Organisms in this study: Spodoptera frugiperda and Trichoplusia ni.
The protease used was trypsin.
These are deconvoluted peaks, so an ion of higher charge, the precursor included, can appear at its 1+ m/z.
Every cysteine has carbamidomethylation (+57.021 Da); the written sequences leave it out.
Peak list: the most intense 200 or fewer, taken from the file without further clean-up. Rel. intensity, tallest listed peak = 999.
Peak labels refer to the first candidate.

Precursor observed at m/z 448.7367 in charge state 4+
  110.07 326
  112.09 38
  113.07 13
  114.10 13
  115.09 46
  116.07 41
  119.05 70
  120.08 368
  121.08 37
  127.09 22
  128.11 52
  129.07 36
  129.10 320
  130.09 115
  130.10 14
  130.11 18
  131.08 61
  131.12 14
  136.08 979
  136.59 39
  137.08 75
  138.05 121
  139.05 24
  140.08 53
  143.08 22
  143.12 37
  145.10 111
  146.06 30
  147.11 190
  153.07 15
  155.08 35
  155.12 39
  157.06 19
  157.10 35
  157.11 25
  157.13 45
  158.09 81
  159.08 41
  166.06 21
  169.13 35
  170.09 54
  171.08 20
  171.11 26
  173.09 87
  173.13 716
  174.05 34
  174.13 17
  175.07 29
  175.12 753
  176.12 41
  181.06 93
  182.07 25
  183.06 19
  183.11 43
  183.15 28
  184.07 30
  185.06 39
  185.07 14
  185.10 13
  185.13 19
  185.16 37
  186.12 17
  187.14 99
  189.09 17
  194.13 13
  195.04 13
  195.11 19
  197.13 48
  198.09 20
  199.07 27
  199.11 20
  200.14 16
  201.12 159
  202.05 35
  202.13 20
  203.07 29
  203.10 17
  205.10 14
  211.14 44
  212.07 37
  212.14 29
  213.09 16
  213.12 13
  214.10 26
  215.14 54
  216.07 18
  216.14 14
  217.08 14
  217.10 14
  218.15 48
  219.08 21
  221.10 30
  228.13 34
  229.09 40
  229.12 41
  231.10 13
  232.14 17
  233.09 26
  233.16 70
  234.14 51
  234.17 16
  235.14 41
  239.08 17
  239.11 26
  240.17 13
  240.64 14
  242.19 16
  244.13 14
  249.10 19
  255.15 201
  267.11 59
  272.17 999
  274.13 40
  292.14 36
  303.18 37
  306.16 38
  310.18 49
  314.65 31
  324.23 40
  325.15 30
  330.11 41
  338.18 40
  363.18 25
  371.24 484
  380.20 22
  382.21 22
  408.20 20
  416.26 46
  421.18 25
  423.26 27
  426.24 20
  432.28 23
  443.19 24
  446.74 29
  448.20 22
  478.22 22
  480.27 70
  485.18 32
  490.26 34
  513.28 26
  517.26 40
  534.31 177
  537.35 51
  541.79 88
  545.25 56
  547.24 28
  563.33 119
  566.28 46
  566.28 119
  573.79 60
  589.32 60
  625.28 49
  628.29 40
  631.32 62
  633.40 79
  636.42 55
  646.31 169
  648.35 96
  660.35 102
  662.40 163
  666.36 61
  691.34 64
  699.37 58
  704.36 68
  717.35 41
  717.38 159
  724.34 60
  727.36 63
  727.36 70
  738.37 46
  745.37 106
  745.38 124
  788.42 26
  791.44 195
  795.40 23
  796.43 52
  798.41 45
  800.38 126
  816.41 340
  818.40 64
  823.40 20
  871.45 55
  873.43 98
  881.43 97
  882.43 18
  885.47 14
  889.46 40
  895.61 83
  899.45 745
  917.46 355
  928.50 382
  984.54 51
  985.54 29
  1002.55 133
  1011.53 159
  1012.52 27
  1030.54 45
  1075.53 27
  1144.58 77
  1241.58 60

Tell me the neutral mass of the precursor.
(m/z − 1.00728) × 4 = 1790.918 Da.

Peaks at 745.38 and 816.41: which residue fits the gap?
Measured gap 71.03 versus residue mass 71.04: a match to alanine (A).

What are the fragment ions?
- 175.12: y1 +R
- 272.17: y2 +P
- 136.59: y2^2+
- 371.24: y3 +V
- 186.12: y3^2+
- 534.31: y4 +Y
- 648.35: y5 +N
- 157.10: b2 +VG
- 408.20: b4 +NH
- 545.25: b5 +H
- 646.31: b6 +T
- 745.38: b7 +V
- 816.41: b8 +A
- 917.46: b9 +T
- 1030.54: b10 +I
- 1144.58: b11 +N
- 157.11: y1-18
- 158.09: y1-17
- 255.15: y2-17
- 631.32: y5-17
- 745.37: y6-17
- 628.29: b6-18
- 314.65: b6-18^2+
- 727.36: b7-18
- 798.41: b8-18
- 899.45: b9-18
- 1012.52: b10-18
- 129.10: a2
- 380.20: a4
- 517.26: a5
- 717.38: a7
- 788.42: a8
- 889.46: a9
- 1002.55: a10
- 143.12: int. VA-28
- 145.10: int. AT-28
- 155.08: int. AT-18
- 169.13: int. VP-28
- 171.11: int. VA
- 173.09: int. AT
- 173.13: int. TV-28
- 183.11: int. TV-18
- 187.14: int. TI-28
- 197.13: int. VP
- 200.14: int. IN-28
- 201.12: int. TV
- 215.14: int. TI
- 221.10: int. HT-18
- 228.13: int. IN
- 229.09: int. NN
- 239.11: int. HT
- 338.18: int. HTV
- 110.07: imm(H)
- 112.09: imm(R-17)
- 136.08: imm(Y)
- 130.11: a2 iso1
- 137.08: imm(Y) iso1
- 174.13: int. TV-28 iso1
- 176.12: y1 iso1
- 202.13: int. TV iso1

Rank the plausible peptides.
VGNHHTVATINNYVPR (prob. 99%)